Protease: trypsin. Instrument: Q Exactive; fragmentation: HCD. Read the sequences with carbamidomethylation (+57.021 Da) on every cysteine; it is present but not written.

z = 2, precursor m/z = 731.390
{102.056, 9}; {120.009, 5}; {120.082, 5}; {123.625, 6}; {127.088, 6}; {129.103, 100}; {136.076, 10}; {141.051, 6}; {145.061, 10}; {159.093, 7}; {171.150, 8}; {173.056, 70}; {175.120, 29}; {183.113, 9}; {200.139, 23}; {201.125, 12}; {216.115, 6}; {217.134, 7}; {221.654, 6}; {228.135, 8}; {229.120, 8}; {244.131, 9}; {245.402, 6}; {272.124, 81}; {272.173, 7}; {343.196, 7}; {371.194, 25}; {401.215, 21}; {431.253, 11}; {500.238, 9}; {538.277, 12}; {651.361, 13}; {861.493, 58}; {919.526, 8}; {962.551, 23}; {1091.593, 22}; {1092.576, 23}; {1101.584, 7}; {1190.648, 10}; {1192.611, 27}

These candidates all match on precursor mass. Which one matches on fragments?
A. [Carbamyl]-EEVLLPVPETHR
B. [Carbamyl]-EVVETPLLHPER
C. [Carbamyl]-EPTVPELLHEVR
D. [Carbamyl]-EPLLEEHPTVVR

(B)
Compare the matched b and y ions: 2 for A, 13 for B, 2 for C and 2 for D.

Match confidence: 0.90
Ion assignments: [(175.120, "y1"), (401.215, "y3"), (538.277, "y4"), (651.361, "y5"), (861.493, "y7"), (431.253, "y7^2+"), (962.551, "y8"), (1091.593, "y9"), (1190.648, "y10"), (173.056, "b1"), (272.124, "b2"), (371.194, "b3"), (500.238, "b4"), (145.061, "a1"), (244.131, "a2"), (343.196, "a3"), (201.125, "internal VE-CO"), (229.120, "internal VE"), (102.056, "imm E")]